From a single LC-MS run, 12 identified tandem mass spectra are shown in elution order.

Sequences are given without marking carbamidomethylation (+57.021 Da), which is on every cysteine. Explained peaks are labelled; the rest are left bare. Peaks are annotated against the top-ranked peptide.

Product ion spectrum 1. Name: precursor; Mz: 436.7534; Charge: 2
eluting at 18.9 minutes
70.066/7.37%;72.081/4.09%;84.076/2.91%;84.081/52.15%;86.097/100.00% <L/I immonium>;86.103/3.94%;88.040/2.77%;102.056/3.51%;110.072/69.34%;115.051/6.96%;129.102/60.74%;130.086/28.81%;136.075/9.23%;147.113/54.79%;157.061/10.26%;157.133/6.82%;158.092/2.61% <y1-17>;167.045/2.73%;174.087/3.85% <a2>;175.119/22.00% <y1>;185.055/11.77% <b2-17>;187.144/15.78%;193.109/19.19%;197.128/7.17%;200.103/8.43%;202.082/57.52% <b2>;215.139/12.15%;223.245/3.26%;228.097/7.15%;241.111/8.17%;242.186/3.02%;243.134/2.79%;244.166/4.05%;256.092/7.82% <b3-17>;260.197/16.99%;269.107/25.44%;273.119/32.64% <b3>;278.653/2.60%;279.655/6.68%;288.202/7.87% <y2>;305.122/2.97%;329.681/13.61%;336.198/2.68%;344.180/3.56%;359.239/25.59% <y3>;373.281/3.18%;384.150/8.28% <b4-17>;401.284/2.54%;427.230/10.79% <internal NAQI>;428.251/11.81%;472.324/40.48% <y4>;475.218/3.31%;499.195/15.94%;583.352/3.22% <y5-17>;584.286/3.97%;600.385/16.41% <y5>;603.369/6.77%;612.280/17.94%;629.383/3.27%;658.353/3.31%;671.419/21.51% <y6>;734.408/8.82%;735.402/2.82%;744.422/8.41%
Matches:
- SNAQIALR (0.99)

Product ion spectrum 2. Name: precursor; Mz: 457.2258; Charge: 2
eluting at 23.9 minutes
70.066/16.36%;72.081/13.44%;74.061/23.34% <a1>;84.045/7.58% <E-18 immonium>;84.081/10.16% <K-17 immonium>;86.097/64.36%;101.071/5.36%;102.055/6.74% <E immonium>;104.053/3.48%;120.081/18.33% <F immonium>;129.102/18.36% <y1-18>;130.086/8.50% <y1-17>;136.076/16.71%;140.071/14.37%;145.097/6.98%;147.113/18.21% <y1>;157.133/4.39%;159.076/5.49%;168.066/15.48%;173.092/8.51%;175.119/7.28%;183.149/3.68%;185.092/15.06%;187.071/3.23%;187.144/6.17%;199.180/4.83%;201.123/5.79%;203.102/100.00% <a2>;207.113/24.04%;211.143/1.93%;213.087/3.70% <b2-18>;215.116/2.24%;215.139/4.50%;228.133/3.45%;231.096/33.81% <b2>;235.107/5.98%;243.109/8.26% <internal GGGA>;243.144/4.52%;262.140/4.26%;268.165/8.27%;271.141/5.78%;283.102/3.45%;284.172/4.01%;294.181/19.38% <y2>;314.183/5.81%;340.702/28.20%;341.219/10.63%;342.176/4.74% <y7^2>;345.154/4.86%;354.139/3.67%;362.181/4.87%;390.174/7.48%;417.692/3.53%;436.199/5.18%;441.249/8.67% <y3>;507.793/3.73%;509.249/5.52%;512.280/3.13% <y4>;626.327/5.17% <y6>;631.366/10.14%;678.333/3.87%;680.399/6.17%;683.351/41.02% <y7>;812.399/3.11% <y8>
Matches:
- TEGGGAFFK (0.99)

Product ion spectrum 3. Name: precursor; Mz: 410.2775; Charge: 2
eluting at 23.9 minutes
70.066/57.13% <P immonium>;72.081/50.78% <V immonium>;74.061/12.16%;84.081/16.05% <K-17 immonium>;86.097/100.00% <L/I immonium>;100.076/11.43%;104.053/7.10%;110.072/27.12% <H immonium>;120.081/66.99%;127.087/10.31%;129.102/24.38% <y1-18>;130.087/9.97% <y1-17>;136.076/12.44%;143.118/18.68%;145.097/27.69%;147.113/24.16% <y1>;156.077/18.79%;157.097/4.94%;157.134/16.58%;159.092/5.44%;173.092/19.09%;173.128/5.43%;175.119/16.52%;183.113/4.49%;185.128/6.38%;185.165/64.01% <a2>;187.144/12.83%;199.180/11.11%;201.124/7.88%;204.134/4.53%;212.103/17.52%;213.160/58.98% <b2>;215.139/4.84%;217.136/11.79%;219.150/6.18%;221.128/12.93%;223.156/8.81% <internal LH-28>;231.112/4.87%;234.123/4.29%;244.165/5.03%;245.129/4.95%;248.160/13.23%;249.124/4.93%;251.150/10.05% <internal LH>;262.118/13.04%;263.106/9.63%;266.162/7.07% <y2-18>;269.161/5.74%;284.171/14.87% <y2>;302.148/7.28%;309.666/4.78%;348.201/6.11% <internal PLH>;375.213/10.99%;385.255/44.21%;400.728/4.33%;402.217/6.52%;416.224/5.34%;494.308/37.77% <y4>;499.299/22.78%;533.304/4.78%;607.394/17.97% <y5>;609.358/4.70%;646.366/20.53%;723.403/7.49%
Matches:
- VLIPLHK (0.95)

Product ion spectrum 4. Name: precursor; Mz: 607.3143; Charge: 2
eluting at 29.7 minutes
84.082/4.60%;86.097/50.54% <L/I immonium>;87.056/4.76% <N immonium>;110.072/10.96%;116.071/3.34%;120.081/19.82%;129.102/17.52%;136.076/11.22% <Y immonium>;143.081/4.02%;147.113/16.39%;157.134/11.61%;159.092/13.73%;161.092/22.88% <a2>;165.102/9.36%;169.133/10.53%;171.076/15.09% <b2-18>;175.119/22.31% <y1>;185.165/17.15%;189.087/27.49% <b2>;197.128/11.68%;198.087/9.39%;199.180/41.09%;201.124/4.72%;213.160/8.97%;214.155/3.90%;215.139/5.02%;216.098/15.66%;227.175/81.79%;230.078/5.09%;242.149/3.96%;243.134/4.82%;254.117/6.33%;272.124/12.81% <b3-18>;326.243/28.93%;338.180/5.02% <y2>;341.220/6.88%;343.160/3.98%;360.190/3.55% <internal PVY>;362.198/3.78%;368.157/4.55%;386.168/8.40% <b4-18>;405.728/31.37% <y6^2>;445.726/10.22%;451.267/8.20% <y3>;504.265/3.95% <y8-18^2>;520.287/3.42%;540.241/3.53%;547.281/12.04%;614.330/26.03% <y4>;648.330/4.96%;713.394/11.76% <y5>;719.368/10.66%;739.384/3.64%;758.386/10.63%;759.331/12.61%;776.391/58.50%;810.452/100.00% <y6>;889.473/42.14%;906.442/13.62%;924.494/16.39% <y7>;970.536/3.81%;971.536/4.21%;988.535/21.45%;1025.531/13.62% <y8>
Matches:
- TSTNPVYLYR (0.99)
Likely also present: ILVIGATGQAGSK (2+, m/z 607.86): 147.113 [y1], 227.175 [b2], 326.243 [b3], 547.281 [y6], 648.330 [y7], 719.368 [y8], 776.391 [y9], 889.473 [y10], 988.535 [y11]

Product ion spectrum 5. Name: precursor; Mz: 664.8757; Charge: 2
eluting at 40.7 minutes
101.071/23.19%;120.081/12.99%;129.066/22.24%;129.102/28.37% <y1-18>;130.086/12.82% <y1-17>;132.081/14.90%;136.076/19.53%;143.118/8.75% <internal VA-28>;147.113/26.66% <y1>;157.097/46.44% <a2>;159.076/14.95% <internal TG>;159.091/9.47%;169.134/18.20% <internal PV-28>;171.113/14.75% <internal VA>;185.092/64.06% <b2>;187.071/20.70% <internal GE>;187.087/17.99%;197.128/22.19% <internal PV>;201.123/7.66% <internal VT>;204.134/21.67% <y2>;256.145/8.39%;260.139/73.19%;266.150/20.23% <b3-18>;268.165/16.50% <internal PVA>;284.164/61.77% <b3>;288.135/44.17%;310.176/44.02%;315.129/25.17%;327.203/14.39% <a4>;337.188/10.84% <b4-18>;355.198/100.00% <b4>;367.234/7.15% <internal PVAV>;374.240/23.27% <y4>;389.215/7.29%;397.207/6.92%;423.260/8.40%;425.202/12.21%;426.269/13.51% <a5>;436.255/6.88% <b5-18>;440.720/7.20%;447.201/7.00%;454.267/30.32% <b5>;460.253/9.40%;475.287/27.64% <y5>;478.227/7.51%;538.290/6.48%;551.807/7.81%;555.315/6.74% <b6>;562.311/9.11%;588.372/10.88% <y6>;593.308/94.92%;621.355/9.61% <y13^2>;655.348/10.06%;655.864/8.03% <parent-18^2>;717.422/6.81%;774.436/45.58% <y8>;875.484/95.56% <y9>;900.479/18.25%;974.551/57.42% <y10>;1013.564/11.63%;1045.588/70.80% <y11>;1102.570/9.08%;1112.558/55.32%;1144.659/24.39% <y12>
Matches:
- SPVAVTGEITGLGK (0.99)

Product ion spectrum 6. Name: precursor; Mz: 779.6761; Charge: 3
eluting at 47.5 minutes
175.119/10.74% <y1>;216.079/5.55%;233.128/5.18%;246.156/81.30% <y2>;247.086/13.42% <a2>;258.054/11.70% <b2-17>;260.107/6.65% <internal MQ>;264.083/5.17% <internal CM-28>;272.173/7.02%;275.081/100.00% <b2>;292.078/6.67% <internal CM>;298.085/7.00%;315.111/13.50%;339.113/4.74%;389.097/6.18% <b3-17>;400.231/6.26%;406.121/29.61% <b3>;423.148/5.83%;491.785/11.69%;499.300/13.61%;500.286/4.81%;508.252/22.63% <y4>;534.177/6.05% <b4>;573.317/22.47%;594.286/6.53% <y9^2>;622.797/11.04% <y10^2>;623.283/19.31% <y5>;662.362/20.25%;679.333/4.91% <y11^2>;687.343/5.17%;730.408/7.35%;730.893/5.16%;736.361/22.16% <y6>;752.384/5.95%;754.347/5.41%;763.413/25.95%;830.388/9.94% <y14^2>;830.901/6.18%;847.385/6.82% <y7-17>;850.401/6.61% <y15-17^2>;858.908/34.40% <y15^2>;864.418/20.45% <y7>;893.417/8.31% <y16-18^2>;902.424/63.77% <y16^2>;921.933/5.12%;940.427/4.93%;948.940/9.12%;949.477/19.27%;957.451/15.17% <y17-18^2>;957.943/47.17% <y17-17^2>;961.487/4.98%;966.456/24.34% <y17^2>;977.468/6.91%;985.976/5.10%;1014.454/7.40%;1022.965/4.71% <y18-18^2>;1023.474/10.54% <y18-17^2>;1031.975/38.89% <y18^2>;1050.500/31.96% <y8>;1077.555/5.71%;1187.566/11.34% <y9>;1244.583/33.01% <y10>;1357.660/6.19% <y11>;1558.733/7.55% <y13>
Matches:
- NCMQSGTSNIGHWQIDFDAR (0.99)

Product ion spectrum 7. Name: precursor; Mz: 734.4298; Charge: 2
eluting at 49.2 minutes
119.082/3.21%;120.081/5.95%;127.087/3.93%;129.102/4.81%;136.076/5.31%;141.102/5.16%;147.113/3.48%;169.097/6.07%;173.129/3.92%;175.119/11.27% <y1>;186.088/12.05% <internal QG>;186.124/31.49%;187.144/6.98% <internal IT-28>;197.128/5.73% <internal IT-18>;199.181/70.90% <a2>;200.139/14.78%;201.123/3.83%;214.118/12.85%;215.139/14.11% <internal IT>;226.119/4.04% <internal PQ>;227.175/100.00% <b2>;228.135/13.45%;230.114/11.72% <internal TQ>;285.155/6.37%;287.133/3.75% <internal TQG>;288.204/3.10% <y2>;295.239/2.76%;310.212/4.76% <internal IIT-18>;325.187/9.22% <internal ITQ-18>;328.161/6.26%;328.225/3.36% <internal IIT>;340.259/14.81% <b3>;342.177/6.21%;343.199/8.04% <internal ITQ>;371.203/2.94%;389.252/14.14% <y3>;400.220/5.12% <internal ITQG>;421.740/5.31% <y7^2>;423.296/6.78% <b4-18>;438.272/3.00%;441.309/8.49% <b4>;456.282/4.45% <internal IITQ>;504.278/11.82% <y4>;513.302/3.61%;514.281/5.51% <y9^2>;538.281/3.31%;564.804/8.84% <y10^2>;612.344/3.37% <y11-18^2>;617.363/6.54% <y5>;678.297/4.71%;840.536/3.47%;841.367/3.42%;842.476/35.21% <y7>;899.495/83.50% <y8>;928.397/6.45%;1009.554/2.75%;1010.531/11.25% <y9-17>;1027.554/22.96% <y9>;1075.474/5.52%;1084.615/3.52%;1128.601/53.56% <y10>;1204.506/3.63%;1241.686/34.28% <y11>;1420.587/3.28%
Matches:
- IIITQGPQLDTLR (0.99)

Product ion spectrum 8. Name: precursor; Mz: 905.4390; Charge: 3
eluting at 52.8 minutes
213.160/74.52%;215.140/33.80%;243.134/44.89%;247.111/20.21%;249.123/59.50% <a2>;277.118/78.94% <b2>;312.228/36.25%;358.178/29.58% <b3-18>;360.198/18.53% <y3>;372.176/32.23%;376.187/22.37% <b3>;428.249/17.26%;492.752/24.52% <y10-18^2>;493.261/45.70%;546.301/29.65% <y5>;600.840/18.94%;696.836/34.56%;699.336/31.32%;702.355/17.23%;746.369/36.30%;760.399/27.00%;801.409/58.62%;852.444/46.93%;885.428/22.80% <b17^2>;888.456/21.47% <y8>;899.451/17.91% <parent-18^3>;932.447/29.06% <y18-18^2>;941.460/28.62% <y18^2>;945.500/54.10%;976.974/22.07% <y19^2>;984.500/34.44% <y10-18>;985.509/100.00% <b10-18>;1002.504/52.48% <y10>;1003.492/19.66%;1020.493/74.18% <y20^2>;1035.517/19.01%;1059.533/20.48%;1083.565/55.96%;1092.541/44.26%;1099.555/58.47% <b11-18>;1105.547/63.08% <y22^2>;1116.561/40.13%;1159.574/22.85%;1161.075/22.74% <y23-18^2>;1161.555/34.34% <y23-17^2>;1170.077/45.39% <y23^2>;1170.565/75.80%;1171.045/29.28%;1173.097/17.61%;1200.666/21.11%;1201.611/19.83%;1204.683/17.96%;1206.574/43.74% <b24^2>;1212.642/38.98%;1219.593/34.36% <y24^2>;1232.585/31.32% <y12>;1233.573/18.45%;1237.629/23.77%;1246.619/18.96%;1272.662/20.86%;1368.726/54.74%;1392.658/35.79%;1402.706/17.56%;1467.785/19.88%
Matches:
- EFVEGLSAGLNHEVTEGGDNLSVGQR (0.99)
Likely also present: LEELNNNPNVHGIIVQMPLQSDNK (3+, m/z 906.13): 243.134 [b2], 372.176 [b3], 801.409 [y7], 1159.574 [y10], 1272.662 [y11]

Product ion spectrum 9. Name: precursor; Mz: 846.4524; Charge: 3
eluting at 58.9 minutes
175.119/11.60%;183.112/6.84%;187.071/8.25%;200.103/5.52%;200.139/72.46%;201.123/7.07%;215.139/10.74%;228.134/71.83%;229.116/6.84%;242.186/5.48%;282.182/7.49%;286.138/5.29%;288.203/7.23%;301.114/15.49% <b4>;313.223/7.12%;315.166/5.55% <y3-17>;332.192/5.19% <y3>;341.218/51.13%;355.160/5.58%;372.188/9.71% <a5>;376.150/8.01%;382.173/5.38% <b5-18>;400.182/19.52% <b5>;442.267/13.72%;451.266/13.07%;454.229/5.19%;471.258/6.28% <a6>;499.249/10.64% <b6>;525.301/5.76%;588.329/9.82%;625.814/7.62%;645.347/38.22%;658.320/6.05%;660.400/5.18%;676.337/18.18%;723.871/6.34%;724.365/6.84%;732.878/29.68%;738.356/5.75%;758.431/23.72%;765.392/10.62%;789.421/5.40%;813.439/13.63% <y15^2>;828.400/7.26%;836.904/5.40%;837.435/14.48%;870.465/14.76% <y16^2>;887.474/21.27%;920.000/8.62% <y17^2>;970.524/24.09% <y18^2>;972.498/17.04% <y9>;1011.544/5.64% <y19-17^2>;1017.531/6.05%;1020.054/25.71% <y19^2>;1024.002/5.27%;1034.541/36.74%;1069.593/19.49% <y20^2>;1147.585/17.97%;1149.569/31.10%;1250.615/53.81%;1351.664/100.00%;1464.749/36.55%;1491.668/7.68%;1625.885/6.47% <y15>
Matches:
- GGGEVVVTVNPVESLKPVDLTDQGK (0.90)
Likely also present: NLLTTDFEIGHYIR (2+, m/z 846.44): 175.119 [y1], 228.134 [b2], 288.203 [y2], 341.218 [b3], 442.267 [b4], 451.266 [y3], 645.347 [y5], 758.431 [y6], 887.474 [y7], 1034.541 [y8], 1149.569 [y9], 1250.615 [y10], 1351.664 [y11], 1464.749 [y12]

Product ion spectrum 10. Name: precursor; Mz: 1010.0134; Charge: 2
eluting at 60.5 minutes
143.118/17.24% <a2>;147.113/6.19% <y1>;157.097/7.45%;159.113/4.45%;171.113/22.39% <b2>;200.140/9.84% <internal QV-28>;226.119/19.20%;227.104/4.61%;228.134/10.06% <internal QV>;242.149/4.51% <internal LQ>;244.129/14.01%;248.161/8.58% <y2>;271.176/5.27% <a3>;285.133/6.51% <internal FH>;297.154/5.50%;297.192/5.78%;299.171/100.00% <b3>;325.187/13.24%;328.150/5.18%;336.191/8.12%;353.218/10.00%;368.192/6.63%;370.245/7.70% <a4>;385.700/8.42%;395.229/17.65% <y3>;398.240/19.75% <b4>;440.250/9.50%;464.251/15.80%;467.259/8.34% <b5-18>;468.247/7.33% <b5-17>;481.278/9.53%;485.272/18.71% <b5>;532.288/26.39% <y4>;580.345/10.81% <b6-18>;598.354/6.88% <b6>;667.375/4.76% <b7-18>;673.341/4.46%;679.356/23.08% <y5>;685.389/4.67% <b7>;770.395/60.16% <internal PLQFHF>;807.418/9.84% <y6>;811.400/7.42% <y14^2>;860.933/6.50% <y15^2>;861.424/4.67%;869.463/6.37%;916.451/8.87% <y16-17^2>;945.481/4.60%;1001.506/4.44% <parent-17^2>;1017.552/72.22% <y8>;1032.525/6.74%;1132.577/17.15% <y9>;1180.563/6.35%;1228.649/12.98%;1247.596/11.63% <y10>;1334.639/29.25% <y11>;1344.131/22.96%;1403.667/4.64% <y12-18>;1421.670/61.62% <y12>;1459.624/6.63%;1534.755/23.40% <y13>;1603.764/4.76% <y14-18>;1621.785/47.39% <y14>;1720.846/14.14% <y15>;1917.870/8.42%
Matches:
- GLQVSLSSDDPLQFHFTK (0.99)

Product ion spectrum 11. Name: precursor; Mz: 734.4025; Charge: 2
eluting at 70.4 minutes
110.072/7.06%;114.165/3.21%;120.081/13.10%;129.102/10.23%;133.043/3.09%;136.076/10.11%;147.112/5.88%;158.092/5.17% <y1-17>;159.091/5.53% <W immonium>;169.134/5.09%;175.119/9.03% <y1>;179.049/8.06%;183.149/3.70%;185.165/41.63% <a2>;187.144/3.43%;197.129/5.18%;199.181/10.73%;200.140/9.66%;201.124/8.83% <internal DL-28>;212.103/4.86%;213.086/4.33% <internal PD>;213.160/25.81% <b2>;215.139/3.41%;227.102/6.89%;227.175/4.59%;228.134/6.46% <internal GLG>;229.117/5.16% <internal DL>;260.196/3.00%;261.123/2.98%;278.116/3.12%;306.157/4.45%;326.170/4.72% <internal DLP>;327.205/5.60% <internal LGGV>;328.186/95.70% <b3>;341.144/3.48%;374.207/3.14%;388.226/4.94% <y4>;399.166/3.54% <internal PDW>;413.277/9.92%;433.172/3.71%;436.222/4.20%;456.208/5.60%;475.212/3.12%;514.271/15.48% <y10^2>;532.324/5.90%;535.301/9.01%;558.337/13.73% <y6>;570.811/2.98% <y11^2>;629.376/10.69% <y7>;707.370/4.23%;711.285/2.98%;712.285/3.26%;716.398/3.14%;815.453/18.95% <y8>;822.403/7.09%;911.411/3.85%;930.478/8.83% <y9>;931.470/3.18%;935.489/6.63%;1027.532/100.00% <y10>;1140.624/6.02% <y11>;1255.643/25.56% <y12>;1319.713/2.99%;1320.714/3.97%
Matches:
- IVDLPDWAGLGGVR (0.99)

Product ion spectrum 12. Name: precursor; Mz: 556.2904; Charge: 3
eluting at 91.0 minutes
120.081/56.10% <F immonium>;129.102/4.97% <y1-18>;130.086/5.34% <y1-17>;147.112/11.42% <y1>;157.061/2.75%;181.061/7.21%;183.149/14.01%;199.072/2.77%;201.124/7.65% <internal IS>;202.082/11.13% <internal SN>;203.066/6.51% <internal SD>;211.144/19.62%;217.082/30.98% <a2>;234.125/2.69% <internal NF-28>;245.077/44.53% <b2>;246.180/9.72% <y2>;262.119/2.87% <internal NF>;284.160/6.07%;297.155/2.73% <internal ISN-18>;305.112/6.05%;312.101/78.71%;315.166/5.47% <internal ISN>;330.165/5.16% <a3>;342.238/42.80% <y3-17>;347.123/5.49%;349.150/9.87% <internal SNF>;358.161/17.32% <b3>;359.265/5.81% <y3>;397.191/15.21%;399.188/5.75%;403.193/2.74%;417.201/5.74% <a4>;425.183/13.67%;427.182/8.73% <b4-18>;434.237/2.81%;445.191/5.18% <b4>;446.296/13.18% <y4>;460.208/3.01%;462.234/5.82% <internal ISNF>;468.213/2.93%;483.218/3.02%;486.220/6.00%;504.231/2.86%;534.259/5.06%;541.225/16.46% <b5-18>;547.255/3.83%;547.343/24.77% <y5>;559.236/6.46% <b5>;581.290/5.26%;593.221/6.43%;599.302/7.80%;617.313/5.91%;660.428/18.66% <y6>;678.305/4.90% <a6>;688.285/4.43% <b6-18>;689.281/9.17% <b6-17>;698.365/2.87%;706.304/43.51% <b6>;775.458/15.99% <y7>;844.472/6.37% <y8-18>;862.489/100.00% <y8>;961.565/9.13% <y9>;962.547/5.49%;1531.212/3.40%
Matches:
- DEISNFVSDLTSLVK (0.99)

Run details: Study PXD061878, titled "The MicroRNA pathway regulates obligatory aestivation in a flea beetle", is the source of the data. Origin (species): Psylliodes chrysocephalus. Sample details: material: whole body, adult females (pool of 4). The proteins had been digested by trypsin. Fragmentation was carried out by HCD, with Q Exactive as the instrument.